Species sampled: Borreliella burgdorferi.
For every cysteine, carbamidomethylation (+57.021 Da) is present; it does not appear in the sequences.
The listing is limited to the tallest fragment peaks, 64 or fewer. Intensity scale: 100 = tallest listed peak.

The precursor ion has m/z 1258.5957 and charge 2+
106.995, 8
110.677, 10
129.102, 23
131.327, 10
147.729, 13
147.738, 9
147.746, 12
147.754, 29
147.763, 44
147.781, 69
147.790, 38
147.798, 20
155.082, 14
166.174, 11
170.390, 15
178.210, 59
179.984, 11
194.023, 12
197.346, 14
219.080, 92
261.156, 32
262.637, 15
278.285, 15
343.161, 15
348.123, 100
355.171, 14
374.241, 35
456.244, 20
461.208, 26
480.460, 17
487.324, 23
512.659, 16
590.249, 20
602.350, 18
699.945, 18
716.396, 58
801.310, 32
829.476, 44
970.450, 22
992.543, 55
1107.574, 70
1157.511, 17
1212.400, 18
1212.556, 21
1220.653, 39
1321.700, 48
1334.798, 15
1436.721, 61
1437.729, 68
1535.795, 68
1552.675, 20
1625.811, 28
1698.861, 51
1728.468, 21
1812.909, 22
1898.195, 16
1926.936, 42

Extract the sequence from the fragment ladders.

The precursor ion (m/z 1258.5957, charge 2+) has a neutral mass of 2515.177 Da.

y series | from C-terminus | start H2O + H+ (19.018):
y2 261.156: +242.138 = a gap that may be E + L/I, or K + N (this step gives no order)
y3 374.241: +113.085 = L/I
y4 487.324: +113.083 = L/I
y5 602.350: +115.026 = D
y6 716.396: +114.046 = N
y7 829.476: +113.080 = L/I
y8 992.543: +163.067 = Y
y9 1107.574: +115.031 = D
y10 1220.653: +113.079 = L/I
y11 1321.700: +101.047 = T
y12 1436.721: +115.021 = D
y13 1535.795: +99.074 = V
y14 1698.861: +163.066 = Y
y15 1812.909: +114.048 = N
y16 1926.936: +114.027 = N
From the final y ion to the whole peptide (MH+): 589.25 = residues left unassigned

The b series is read from the N-terminus and starts from a proton (1.007):
b2 219.080: +218.073 = a gap that may be A + M(+15.99), or M + S (this step gives no order)
b3 348.123: +129.043 = E
b4 461.208: +113.085 = L/I
b5 590.249: +129.041 = E

Putting the steps together: (218.073 Da)ELENNYVDTLDYLNDLL(242.138 Da). This is not a full sequence. L is written for L/I.

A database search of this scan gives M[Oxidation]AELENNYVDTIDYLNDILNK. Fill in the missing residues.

M[Oxidation]A weighs 218.073, for the gap of 218.073.
NK weighs 242.138, for the gap of 242.138.
Calculated mass 2515.179 Da; observed 2515.177 Da.

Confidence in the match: 0.99
Ion assignments:
- b3, 348.123
- b2, 219.080
- y9, 1107.574
- y13, 1535.795
- y12 isotope, 1437.729
- y12, 1436.721
- y6, 716.396
- y8, 992.543
- y14, 1698.861
- y11, 1321.700
- y7, 829.476
- y16, 1926.936
- y10, 1220.653
- y3, 374.241
- b7-NH3, 801.310
- y2, 261.156
- b4, 461.208
- y4, 487.324
- y1-H2O, 129.102
- y15, 1812.909
- b5, 590.249
- int. LNDI, 456.244
- y5, 602.350
- int. LND, 343.161
- b2-CH4SO, 155.082